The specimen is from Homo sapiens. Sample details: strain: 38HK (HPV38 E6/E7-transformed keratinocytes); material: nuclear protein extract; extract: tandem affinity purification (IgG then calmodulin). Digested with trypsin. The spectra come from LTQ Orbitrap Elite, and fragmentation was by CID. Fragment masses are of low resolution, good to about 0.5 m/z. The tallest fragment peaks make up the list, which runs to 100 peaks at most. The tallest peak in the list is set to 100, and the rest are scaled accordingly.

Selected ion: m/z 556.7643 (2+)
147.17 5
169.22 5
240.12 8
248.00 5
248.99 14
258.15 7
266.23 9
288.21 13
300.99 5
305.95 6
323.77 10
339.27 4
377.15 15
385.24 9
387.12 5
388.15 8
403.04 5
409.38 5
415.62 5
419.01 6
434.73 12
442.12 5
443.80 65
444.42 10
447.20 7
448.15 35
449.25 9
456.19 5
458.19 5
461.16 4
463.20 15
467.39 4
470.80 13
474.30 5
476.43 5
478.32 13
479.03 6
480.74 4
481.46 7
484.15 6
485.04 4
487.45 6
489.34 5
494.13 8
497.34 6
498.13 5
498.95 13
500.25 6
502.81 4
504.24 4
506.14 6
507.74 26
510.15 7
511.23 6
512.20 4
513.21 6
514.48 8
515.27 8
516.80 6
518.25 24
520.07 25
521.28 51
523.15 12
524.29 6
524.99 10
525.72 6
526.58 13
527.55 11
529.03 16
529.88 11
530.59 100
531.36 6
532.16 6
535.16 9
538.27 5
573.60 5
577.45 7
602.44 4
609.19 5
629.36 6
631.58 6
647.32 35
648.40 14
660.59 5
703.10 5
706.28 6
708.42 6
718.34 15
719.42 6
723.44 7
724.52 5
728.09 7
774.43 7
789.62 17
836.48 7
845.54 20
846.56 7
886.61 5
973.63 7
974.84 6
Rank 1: EPPAAEDDIR (99%)
Formula: C46H73N13O19
Peak annotations: 288.21 y2, 518.25 y4, 647.32 y5, 718.34 y6, 443.80 y8++, 385.24 y3-H2O, 500.25 y4-H2O, 629.36 y5-H2O, 434.73 y8-H2O++, 377.15 b4-H2O, 448.15 b5-H2O, 449.25 b5-H2O isotope, 648.40 y5 isotope, 719.42 y6 isotope